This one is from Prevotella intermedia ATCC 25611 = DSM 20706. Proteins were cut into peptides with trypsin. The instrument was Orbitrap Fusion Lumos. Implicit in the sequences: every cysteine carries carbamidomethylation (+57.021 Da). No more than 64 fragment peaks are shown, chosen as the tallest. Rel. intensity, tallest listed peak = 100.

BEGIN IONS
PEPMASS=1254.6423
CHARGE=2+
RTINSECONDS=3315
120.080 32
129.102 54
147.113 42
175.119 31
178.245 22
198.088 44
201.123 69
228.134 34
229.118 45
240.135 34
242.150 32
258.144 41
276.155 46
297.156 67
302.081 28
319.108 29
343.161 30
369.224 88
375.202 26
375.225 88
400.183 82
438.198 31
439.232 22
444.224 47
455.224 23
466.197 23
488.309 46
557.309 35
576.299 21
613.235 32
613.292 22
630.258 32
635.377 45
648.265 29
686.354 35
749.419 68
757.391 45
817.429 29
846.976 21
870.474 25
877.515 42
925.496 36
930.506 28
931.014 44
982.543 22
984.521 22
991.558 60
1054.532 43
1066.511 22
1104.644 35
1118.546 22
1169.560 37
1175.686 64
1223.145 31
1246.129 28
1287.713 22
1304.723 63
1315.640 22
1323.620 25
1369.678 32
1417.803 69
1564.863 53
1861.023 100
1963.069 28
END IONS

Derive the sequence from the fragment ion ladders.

A precursor at m/z 1254.6423 with charge 2+ means a neutral mass of 2507.270 Da.

y ions, from the C-terminus, starting at water plus a proton (19.018):
y1 147.113: +128.095 = K
y2 276.155: +129.042 = E
y3 375.225: +99.070 = V
y4 488.309: +113.084 = L/I
y5 635.377: +147.068 = F
y6 749.419: +114.042 = N
y7 877.515: +128.096 = K
y8 991.558: +114.043 = N
y9 1104.644: +113.086 = L/I
y10 1175.686: +71.042 = A
y11 1304.723: +129.037 = E
y12 1417.803: +113.080 = L/I
y13 1564.863: +147.060 = F
y 1861.023: +296.160 = an open gap
The whole peptide (MH+) lies 647.25 above the last y ion, matching an open gap

b series | from N-terminus | start H+ (1.007):
b2 229.118: +228.111 = a gap (could be D + L/I, or E + V, or M + P, in either order)
b3 343.161: +114.043 = N
b4 400.183: +57.022 = G
b6 648.265: +248.082 = a gap (could be M(+15.99) + T, in either order)

Reading, N- to C-terminus: <gap 228.111>NG<gap 248.082><gap 296.160>FLEALNKNFLVEK (unresolved stretches are given as masses). I and L are not distinguished.

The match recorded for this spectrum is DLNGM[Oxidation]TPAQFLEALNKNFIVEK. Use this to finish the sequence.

- DL: calculated 228.111, observed 228.111
- M[Oxidation]T: calculated 248.083, observed 248.082
- PAQ: calculated 296.148, observed 296.160
Whole peptide: calculated 2507.273 Da, measured 2507.270.

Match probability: 99%
Peak assignments: y16 at 1861.02; y3 at 375.23; b4 at 400.18; a2 at 201.12; y12 at 1417.80; y6 at 749.42; PAQ internal at 297.16; y10 at 1175.69; y11 at 1304.72; y8 at 991.56; y1-H2O at 129.10; y13 at 1564.86; PAQF internal at 444.22; y4 at 488.31; y2 at 276.16; b2 at 229.12; y5 at 635.38; y16^2 at 931.01; y7 at 877.52; y1 at 147.11; y2-H2O at 258.14; y9 at 1104.64; PAQFL internal at 557.31; PAQFLE internal at 686.35; LN internal at 228.13; b6-H2O at 630.26; imm F at 120.08; b3 at 343.16; b6 at 648.27; NGM[Oxidation] internal at 319.11; prec-NH3^2 at 1246.13; NFI internal at 375.20; y14^2 at 846.98